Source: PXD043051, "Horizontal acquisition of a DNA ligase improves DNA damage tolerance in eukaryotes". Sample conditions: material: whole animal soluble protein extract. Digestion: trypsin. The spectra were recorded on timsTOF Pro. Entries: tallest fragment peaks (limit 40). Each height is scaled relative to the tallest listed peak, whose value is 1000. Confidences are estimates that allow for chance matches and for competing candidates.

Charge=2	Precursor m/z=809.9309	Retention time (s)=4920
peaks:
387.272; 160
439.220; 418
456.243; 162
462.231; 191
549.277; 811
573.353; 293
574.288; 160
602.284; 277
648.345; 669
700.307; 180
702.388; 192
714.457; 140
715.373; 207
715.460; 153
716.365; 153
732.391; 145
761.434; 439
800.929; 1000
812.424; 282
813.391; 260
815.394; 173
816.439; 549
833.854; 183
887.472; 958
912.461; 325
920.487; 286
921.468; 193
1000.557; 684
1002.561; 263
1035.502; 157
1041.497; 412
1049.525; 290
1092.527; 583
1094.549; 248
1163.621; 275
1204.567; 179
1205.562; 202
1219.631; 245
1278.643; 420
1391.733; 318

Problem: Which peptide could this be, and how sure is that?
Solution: QVIDYLANEWVIR (near certain, 99%)

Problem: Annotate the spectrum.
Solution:
ion	m/z
y3	387.272
y4	573.353
y5	702.388
y6	816.439
y7	887.472
y8	1000.557
y9	1163.621
y10	1278.643
y11	1391.733
b4	456.243
b6	732.391
b4-NH3	439.220
b5-NH3	602.284
b6-NH3	715.373
p-H2O^2	800.929
YLAN internal	462.231